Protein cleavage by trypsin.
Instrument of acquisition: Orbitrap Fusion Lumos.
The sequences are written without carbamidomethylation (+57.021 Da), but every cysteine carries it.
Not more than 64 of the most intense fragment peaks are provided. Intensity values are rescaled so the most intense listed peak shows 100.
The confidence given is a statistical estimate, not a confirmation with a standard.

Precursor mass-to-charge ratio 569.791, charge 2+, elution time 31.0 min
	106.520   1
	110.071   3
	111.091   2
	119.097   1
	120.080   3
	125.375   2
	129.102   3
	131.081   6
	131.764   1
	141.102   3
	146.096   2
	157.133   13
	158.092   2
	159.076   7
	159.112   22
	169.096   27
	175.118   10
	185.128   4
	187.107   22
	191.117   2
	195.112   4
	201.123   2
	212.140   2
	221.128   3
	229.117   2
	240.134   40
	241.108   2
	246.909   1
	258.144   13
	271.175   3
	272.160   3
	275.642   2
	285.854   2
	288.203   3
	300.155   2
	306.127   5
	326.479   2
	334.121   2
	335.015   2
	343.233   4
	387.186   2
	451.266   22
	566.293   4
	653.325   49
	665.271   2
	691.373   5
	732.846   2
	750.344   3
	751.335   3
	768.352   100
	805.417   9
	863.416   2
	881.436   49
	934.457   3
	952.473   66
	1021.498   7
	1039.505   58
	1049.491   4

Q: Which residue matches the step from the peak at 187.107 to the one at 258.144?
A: Observed difference: 71.037. Matching residue: alanine (A). Residue mass: 71.037.

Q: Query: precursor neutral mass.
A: 1137.567 Da, from (m/z − 1.00728) × 2.

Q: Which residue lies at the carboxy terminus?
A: It is arginine (R).

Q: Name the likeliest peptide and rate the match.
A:
- VSALDSDYLR (confidence 0.99)

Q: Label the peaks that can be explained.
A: 175.118 -> y1 | 288.203 -> y2 | 451.266 -> y3 | 566.293 -> y4 | 653.325 -> y5 | 768.352 -> y6 | 881.436 -> y7 | 952.473 -> y8 | 1039.505 -> y9 | 187.107 -> b2 | 258.144 -> b3 | 158.092 -> y1-NH3 | 271.175 -> y2-NH3 | 750.344 -> y6-H2O | 934.457 -> y8-H2O | 1021.498 -> y9-H2O | 169.096 -> b2-H2O | 240.134 -> b3-H2O | 159.112 -> a2 | 131.081 -> int SA-CO | 157.133 -> int AL-CO | 159.076 -> int SA | 185.128 -> int AL | 201.123 -> int LD-CO | 229.117 -> int LD | 272.160 -> int SAL | 300.155 -> int ALD | 387.186 -> int SALD

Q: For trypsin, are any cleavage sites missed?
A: Count: 0.

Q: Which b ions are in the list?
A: b2 and b3.

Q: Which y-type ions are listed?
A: y1, y2, y3, y4, y5, y6, y7, y8 and y9.